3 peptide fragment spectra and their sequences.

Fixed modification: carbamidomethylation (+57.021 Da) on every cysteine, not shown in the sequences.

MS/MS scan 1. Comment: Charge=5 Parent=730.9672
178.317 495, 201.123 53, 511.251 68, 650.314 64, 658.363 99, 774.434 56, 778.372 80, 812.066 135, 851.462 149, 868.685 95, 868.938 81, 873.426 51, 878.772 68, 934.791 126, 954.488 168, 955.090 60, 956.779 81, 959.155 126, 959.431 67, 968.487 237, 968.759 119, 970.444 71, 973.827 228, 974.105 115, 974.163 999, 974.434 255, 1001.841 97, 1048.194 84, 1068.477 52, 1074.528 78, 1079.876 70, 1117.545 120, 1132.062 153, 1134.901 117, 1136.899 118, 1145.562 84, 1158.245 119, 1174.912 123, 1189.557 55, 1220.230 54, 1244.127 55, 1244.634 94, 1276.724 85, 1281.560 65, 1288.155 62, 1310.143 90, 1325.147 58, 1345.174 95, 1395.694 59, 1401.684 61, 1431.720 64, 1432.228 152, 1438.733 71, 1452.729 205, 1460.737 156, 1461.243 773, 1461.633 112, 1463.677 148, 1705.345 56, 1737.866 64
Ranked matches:
- YAATSQVLLPSKDVMQGTDEHVVCKVQHPNGNK [good, 90%]
Modified residues: only the fixed ones | Theoretical neutral mass: 3649.7981 Da | Mass error: +0.4 ppm | Bonds covered: 8 of 32
Fragment ions:
- c18(2+), 954.488
- c8, 851.462
- c30(3+), 1117.545
- c23(2+)+i, 1244.634
- c12, 1276.724
- z7, 778.372
- c5, 511.251
- z6, 650.314
- c23(2+), 1244.127

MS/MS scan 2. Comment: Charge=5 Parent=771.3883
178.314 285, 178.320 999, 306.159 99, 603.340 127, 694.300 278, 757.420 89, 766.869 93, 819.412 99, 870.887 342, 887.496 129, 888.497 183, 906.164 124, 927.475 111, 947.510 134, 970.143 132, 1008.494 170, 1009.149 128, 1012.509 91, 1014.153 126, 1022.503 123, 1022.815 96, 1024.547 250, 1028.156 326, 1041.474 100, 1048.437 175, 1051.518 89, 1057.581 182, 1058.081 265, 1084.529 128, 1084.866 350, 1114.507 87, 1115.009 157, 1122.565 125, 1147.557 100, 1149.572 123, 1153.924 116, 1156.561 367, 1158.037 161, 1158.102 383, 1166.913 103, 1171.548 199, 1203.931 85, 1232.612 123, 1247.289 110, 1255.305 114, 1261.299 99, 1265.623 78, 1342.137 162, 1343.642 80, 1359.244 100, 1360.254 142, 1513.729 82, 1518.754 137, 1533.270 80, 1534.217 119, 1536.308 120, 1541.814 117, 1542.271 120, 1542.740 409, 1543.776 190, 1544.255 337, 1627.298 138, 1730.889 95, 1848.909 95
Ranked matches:
- KCCVECPPCPAPPVAGPSVFLFPPKPKDTLMISR [good, 90%]
Modified residues: only the fixed ones | Theoretical neutral mass: 3851.9057 Da | Mass error: -0.2 ppm | Bonds covered: 11 of 33
Fragment ions:
- c29(3+)+i, 1084.866
- c15(2+), 870.887
- c5, 694.300
- z19(2+)+i, 1058.081
- z19(2+), 1057.581
- c8, 1048.437
- c20(2+)+i, 1115.009
- z8, 947.510
- z15(2+), 887.496
- c29(3+), 1084.529
- z5, 603.340
- c33(3+), 1232.612
- z7, 819.412
- c2, 306.159
- c27(3+), 1012.509
- z13(2+), 757.420
- c20(2+), 1114.507

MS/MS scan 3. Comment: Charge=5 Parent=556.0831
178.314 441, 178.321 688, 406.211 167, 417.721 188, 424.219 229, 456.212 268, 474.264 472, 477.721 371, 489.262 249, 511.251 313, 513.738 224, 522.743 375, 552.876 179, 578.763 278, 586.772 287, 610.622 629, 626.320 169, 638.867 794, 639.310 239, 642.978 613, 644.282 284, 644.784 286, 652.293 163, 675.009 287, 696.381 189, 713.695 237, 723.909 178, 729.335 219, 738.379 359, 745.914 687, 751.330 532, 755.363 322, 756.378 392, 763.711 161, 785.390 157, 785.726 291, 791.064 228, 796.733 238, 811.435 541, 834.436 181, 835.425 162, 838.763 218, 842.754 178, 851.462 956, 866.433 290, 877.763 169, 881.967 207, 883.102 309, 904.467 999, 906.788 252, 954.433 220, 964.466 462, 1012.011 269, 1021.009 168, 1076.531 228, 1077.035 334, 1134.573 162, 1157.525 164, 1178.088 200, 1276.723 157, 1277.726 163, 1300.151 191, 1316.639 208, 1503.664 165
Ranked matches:
- YAATSQVLLPSKDVMQGTDEHVVCK [good, 90%]
Modified residues: only the fixed ones | Theoretical neutral mass: 2775.3572 Da | Mass error: +7.9 ppm | Bonds covered: 18 of 24
Fragment ions:
- c8, 851.462
- c12(2+), 638.867
- c14(2+), 745.914
- y16(3+), 610.622
- z17(3+), 642.978
- c15(2+), 811.435
- z13(2+), 751.330
- z20(3+), 756.378
- y9(2+), 522.743
- c7, 738.379
- c20(2+)+i, 1077.035
- z6, 755.363
- c5, 511.251
- c24(3+), 883.102
- z21(3+)+i, 785.726
- z24(3+), 866.433
- y10(2+), 586.772
- z11(2+)+i, 644.784
- z11(2+), 644.282
- z10(2+), 578.763
- c19(2+), 1012.011
- z4, 489.262
- c6, 639.310
- c22(3+), 796.733
- z19(3+), 713.695
- c4, 424.219
- b22(3+), 791.064
- c20(2+), 1076.531
- y9-18(2+), 513.738
- c13(2+), 696.381
- b8, 834.436
- z23(3+), 842.754
- z5, 626.320
- y3, 406.211
- z10+1, 1157.525
- c12+i, 1277.726
- y11(2+), 652.293
- c21(3+), 763.711
- z21(3+), 785.390
- c12, 1276.723

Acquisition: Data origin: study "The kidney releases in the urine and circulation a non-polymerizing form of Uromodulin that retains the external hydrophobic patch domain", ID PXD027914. This sample is of Homo sapiens origin. Immunoprecipitation with anti-THP+EHP antibody; urea denaturation, TCEP reduction, chloroacetamide alkylation, PNGase F deglycosylation, trypsin/LysC or chymotrypsin digestion, C18 cleanup; Orbitrap Fusion Lumos (CID or EThcD) or Exploris 480 with FAIMS. Recorded for this sample: method: Orbitrap Fusion Lumos, trypsin digest, EThcD. The digest was prepared with trypsin. Note that fragmentation was by EThcD.